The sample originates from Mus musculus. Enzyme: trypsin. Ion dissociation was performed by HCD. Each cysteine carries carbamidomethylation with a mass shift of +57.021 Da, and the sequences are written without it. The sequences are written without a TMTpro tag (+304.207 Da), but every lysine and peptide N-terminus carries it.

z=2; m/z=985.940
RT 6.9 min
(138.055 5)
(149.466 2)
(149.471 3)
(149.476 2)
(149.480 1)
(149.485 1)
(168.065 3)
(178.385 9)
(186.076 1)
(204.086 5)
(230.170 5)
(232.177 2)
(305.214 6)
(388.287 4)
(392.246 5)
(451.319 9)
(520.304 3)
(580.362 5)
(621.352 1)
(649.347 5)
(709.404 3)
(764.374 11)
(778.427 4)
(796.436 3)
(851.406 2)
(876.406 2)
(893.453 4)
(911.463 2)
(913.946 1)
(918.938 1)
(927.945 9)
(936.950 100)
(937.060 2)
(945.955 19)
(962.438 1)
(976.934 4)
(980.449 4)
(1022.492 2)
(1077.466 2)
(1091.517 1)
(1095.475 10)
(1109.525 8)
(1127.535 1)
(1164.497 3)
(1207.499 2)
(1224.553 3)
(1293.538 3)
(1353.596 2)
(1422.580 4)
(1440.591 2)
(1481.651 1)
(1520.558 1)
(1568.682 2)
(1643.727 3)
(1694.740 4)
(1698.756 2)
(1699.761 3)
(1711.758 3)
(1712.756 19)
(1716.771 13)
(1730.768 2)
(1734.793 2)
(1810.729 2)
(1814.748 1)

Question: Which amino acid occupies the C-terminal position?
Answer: It is lysine (K).

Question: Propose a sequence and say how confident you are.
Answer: SQEDSEDS[Phospho]EEK
Posterior probability: 0.99
Also possible: nothing close

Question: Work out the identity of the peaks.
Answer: precursor-H3PO4²⁺ at 936.950; b4 at 764.374; b7 at 1095.475; y1 at 451.319; y7-H3PO4 at 1109.525; tag ion at 305.214; b1 at 392.246; b3 at 649.347; y2 at 580.362; b10-H3PO4 at 1422.580; b6 at 980.449; y4-H3PO4 at 778.427; y5-H3PO4 at 893.453; precursor-H2O²⁺ at 976.934; y3 at 709.404; y8-H3PO4 at 1224.553; b9-H3PO4 at 1293.538; b2 at 520.304; b8-H3PO4 at 1164.497; b5 at 851.406; y7 at 1207.499; y9-H3PO4 at 1353.596; b7-H2O at 1077.466; y4 at 876.406; y6-H3PO4 at 1022.492; a3 at 621.352; y10-H3PO4 at 1481.651; b6-H2O at 962.438; b10 at 1520.558

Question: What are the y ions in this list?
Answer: y1, y2, y3, y4 and y7.